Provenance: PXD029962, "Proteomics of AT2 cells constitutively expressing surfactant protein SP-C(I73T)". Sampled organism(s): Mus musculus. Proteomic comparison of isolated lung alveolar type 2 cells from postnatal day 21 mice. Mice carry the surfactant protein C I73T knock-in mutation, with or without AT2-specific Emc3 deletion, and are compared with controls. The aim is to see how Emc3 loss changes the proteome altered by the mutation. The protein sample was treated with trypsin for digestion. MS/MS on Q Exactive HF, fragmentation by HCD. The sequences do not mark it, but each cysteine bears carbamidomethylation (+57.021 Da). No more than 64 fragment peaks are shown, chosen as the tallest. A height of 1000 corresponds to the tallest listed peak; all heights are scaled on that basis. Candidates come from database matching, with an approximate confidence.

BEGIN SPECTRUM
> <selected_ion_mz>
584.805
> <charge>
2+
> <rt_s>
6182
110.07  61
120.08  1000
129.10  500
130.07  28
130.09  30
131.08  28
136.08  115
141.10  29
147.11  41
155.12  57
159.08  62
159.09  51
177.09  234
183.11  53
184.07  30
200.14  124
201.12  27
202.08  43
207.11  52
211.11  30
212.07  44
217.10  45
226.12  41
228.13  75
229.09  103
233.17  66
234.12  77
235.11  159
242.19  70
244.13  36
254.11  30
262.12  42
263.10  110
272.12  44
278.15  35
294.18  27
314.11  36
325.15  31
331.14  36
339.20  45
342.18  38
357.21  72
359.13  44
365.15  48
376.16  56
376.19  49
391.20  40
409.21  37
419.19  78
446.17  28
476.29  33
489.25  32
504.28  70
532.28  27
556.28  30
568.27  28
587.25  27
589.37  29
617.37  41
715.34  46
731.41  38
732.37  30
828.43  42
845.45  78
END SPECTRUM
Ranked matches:
1. LKDFLNNFSA	0.99
Modifications: none | Elemental formula: C54H81N13O16 | Calculated mass: 1167.5924 Da | Bonds covered: 7 of 9 | Protein: Lysophospholipase D GDPD1 (Gdpd1, Q9CRY7) | Species: Mus musculus | Precursor neutral mass: 1167.595 Da | Order not shown by the fragments: L1-K2, S9-A10
Peaks accounted for:
* 120.08 = immonium F
* 159.08 = y2-H2O
* 177.09 = y2
* 242.19 = b2
* 339.20 = b3-H2O
* 342.18 = int. LNN
* 357.21 = b3
* 376.16 = int. NNF
* 376.19 = int. DFL
* 391.20 = int. KDF
* 476.29 = a4
* 489.25 = int. FLNN
* 504.28 = b4
* 589.37 = a5
* 617.37 = b5
* 731.41 = b6
* 828.43 = b7-NH3
* 845.45 = b7